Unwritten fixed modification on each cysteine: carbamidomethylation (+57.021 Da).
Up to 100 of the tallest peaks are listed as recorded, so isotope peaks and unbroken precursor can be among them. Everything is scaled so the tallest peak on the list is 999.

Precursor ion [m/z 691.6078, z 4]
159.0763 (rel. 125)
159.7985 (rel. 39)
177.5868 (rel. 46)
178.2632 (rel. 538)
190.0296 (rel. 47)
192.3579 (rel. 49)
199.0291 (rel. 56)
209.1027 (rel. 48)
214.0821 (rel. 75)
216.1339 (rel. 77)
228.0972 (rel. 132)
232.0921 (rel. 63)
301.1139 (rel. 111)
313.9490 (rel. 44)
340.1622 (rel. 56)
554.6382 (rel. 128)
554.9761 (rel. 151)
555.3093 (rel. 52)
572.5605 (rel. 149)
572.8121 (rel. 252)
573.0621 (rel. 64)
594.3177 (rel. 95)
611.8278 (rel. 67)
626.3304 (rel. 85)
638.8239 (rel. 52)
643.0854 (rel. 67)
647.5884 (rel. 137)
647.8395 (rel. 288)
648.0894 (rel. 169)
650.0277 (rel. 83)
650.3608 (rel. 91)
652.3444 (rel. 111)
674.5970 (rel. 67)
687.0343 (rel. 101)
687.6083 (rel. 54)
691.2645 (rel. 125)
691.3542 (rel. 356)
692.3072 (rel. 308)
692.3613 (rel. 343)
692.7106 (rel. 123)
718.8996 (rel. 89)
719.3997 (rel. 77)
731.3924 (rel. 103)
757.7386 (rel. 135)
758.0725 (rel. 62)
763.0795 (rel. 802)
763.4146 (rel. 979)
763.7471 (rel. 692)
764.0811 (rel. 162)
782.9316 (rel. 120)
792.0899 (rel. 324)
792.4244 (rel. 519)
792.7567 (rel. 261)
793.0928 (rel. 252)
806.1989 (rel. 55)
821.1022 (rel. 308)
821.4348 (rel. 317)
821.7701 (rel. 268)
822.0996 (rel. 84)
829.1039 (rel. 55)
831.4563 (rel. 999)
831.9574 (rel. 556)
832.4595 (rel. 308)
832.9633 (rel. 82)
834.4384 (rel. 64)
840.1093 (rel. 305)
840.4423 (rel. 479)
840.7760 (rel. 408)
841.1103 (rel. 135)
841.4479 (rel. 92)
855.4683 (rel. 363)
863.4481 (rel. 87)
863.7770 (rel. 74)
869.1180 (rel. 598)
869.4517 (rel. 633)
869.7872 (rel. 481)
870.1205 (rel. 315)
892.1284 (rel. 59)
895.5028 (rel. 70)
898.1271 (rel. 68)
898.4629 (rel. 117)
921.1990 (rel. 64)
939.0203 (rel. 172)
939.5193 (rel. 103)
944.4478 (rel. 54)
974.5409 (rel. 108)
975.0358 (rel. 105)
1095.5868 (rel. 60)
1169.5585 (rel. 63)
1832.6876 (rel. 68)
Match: ASSGSSPNQASKPGATLTSQPRPPVQGR
ID confidence: 99%
Intensity explained: 70%
Bonds covered: 14 of 27
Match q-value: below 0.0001
Residues the ladder does not order: N8-Q9, G14-A15, T16-L17, T18-R28
Matched peaks: 159.0763 (b2+) | 214.0821 (int(SSG-H2O)) | 216.1339 (int(SK)) | 228.0972 (b3-H2O+) | 232.0921 (int(SSG)) | 340.1622 (int(PNQ)) | 554.6382 (y16+++) | 554.9761 (y16+++ M+1) | 555.3093 (y16+++ M+2) | 611.8278 (y11++) | 650.0277 (y19+++) | 650.3608 (y19+++ M+1) | 718.8996 (y13++) | 719.3997 (y13++ M+1) | 763.0795 (y22+++) | 763.4146 (y22+++ M+1) | 763.7471 (y22+++ M+2) | 764.0811 (y22+++ M+3) | 782.9316 (y15++) | 792.0899 (y23+++) | 792.4244 (y23+++ M+1) | 792.7567 (y23+++ M+2) | 793.0928 (y23+++ M+3) | 821.1022 (y24+++) | 821.4348 (y24+++ M+1) | 821.7701 (y24+++ M+2) | 822.0996 (y24+++ M+3) | 831.4563 (y16++) | 831.9574 (y16++ M+1) | 832.4595 (y16++ M+2) | 832.9633 (y16++ M+3) | 840.1093 (y25+++) | 840.4423 (y25+++ M+1) | 840.7760 (y25+++ M+2) | 841.1103 (y25+++ M+3) | 869.1180 (y26+++) | 869.4517 (y26+++ M+1) | 869.7872 (y26+++ M+2) | 870.1205 (y26+++ M+3) | 895.5028 (y17++) | 898.1271 (y27+++) | 898.4629 (y27+++ M+1) | 939.0203 (y18++) | 939.5193 (y18++ M+1) | 974.5409 (y19++) | 975.0358 (y19++ M+1) | 1095.5868 (y21++)

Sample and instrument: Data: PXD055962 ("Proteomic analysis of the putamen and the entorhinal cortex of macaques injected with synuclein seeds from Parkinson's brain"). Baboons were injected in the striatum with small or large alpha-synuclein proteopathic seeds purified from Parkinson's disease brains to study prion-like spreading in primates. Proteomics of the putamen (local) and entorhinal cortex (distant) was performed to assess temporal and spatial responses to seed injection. The sample: organism: Papio (baboon). Protein cleavage by trypsin. Acquisition: HCD on Orbitrap Fusion Lumos.